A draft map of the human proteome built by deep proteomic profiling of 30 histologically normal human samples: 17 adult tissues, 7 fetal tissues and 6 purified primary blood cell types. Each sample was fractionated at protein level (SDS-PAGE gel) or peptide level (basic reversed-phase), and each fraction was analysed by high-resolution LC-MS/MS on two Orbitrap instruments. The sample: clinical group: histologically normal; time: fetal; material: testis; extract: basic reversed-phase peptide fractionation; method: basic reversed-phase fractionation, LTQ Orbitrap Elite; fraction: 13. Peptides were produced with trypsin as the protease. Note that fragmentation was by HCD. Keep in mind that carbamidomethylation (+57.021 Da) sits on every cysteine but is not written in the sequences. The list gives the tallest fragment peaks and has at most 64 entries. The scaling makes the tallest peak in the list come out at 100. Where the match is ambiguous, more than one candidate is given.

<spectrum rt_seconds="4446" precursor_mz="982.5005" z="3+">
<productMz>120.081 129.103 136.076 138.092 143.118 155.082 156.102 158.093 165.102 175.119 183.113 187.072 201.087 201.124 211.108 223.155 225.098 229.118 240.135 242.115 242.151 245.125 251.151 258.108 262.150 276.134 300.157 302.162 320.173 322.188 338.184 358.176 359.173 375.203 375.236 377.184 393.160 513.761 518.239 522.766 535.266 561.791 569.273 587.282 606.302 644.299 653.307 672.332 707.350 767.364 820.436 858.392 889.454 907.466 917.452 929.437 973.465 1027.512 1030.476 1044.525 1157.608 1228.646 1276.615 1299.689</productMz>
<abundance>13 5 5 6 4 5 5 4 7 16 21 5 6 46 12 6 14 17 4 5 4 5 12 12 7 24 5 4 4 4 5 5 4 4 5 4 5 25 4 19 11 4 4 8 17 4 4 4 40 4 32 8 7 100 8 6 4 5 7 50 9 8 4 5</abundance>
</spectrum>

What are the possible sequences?
EVFQTASERVEAEGLAALHSLTACLSR
Estimated confidence: near certain
Alternative assignments: nothing close

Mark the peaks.
ion	m/z
F immonium	120.081
y1-NH3+	158.093
y1+	175.119
EG internal	187.072
EA internal	201.087
a2+	201.124
b2-H2O+	211.108
LH-CO internal	223.155
HS internal	225.098
b2+	229.118
GLA internal	242.151
y2-NH3+	245.125
LH internal	251.151
AEG internal	258.108
y2+	262.150
FQ internal	276.134
VEA internal	300.157
LHS-H2O internal	320.173
ALH internal	322.188
LHS internal	338.184
b3-H2O+	358.176
FQT-H2O internal	359.173
VFQ internal	375.203
y3+	375.236
FQT internal	377.184
y9-H2O++	513.761
y4-NH3+	518.239
y9++	522.766
y4+	535.266
b5-H2O+	587.282
y5+	606.302
y6+	707.350
b14++	767.364
y7+	820.436
y8-H2O+	889.454
y8+	907.466
y9+	1044.525
y10+	1157.608
y11+	1228.646
b11+	1276.615
y12+	1299.689

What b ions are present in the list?
b2, b11 and b14.